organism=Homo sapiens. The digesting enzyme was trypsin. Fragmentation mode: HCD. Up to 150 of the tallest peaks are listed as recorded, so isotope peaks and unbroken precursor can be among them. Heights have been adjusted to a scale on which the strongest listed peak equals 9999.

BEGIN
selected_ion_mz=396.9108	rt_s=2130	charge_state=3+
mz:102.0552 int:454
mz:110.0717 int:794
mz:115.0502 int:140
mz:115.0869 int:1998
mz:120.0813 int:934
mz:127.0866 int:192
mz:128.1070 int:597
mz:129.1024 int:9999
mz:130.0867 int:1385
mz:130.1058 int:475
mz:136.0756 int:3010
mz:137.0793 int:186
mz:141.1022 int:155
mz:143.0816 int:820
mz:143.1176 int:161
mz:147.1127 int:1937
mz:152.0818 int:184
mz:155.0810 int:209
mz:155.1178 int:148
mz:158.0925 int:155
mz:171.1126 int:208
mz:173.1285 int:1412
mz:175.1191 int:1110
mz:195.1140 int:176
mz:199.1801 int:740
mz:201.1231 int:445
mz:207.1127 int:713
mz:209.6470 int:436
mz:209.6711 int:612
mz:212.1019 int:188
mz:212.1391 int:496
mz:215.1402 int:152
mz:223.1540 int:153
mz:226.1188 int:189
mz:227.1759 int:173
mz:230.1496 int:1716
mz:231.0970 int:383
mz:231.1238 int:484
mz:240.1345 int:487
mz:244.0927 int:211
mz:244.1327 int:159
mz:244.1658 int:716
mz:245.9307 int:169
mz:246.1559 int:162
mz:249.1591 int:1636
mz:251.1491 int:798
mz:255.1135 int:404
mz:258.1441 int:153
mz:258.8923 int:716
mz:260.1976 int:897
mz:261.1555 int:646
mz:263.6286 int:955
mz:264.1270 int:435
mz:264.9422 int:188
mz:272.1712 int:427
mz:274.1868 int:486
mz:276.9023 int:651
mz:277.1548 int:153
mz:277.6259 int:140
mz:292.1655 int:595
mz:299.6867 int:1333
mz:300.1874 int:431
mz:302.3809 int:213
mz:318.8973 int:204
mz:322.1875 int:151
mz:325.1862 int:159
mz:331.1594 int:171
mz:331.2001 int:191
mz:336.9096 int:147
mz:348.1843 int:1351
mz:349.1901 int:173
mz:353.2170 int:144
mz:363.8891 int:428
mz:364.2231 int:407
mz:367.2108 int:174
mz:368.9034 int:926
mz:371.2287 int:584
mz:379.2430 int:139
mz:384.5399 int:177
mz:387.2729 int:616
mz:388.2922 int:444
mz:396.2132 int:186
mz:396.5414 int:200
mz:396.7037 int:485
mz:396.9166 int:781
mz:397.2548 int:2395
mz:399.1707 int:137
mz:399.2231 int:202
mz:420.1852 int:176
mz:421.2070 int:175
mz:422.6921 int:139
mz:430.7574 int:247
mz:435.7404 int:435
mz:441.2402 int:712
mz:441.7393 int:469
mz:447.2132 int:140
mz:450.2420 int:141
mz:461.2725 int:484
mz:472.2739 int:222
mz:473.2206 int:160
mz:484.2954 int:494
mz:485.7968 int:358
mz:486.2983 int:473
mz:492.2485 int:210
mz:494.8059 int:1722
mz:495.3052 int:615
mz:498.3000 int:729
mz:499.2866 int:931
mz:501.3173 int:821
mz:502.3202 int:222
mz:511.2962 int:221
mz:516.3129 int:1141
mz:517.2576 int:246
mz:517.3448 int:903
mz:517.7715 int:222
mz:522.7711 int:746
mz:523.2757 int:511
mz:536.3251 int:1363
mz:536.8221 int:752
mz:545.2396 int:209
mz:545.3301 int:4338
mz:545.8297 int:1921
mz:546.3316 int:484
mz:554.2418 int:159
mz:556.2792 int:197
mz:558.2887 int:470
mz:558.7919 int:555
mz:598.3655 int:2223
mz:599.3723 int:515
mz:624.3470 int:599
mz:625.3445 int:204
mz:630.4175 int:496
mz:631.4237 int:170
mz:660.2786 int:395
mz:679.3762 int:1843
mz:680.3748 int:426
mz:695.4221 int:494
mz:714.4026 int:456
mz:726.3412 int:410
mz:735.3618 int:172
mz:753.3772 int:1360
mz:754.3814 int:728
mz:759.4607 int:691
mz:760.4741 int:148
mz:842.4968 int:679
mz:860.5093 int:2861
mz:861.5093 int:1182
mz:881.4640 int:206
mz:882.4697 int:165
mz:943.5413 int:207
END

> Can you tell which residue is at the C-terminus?
Lysine, K.

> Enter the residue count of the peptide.
Residue count: 10.

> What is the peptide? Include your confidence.
VTKTELEKLK
Estimated probability: 0.99
Other possibilities: -

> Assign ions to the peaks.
{"102.06": "E immonium", "129.10": "y(1)-H2O", "130.09": "y(1)-NH3", "130.11": "y(1)-H2O isotope", "147.11": "y(1)", "173.13": "a(2)", "201.12": "b(2)", "260.20": "y(2)", "331.20": "int TKT", "363.89": "y(9)+++", "364.22": "y(9)+++ isotope", "371.23": "y(6)-H2O++", "388.29": "y(3)", "430.76": "y(7)++", "472.27": "int KTEL", "473.22": "int TELE", "485.80": "y(8)-H2O++", "494.81": "y(8)++", "495.31": "y(8)++ isotope", "536.33": "y(9)-H2O++", "536.82": "y(9)-H2O++ isotope", "545.33": "y(9)++", "545.83": "y(9)++ isotope", "546.33": "y(9)++ 2nd isotope", "630.42": "y(5)", "631.42": "y(5) isotope", "759.46": "y(6)", "842.50": "y(7)-H2O", "860.51": "y(7)", "861.51": "y(7) isotope"}